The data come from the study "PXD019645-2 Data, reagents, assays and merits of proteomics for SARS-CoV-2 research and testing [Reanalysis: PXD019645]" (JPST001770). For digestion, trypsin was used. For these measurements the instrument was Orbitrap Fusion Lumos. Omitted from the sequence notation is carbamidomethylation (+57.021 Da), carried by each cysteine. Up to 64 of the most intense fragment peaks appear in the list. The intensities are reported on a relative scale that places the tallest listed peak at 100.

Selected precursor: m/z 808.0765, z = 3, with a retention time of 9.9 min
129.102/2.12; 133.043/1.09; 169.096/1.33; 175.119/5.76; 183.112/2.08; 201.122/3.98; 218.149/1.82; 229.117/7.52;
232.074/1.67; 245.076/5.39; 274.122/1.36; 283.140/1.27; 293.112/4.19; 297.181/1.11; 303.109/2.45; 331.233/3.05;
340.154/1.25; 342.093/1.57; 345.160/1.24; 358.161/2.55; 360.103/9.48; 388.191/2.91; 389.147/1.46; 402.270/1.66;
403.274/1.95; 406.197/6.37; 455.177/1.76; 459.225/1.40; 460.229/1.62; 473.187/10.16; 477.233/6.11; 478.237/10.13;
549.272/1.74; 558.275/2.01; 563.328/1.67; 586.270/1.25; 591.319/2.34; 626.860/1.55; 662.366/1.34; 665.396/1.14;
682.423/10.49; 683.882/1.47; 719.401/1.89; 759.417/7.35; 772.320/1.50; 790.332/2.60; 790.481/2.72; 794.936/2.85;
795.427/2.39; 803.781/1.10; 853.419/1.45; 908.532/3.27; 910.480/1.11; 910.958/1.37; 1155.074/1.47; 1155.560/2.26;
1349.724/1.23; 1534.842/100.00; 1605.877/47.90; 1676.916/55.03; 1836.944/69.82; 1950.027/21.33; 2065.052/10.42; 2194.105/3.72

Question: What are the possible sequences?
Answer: LDEDLCAAPANGGNVSRPPVTLR (very strong)

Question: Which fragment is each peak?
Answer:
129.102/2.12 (n/a); 133.043/1.09 (imm. C(cam)); 169.096/1.33 (int AP); 175.119/5.76 (y1); 183.112/2.08 (n/a); 201.122/3.98 (a2); 218.149/1.82 (n/a); 229.117/7.52 (b2);
232.074/1.67 (int CA); 245.076/5.39 (int DE); 274.122/1.36 (int LC); 283.140/1.27 (int PAN); 293.112/4.19 (n/a); 297.181/1.11 (n/a); 303.109/2.45 (int CAA); 331.233/3.05 (n/a);
340.154/1.25 (b3-H2O); 342.093/1.57 (int DED-H2O); 345.160/1.24 (int LCA); 358.161/2.55 (b3); 360.103/9.48 (int DED); 388.191/2.91 (n/a); 389.147/1.46 (int DLC); 402.270/1.66 (n/a);
403.274/1.95 (n/a); 406.197/6.37 (n/a); 455.177/1.76 (b4-H2O); 459.225/1.40 (n/a); 460.229/1.62 (n/a); 473.187/10.16 (b4); 477.233/6.11 (n/a); 478.237/10.13 (n/a);
549.272/1.74 (n/a); 558.275/2.01 (a5); 563.328/1.67 (n/a); 586.270/1.25 (b5); 591.319/2.34 (n/a); 626.860/1.55 (y12^2+); 662.366/1.34 (n/a); 665.396/1.14 (y6-NH3);
682.423/10.49 (y6); 683.882/1.47 (y13^2+); 719.401/1.89 (y14^2+); 759.417/7.35 (y15-NH3^2+); 772.320/1.50 (n/a); 790.332/2.60 (n/a); 790.481/2.72 (n/a); 794.936/2.85 (y16-NH3^2+);
795.427/2.39 (n/a); 803.781/1.10 (n/a); 853.419/1.45 (n/a); 908.532/3.27 (y8-NH3); 910.480/1.11 (n/a); 910.958/1.37 (n/a); 1155.074/1.47 (y22^2+); 1155.560/2.26 (n/a);
1349.724/1.23 (y13-NH3); 1534.842/100.00 (y15); 1605.877/47.90 (y16); 1676.916/55.03 (y17); 1836.944/69.82 (y18); 1950.027/21.33 (y19); 2065.052/10.42 (y20); 2194.105/3.72 (y21)

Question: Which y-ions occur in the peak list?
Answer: y1, y6, y12, y13, y14, y15, y16, y17, y18, y19, y20, y21 and y22.

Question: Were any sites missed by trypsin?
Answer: None.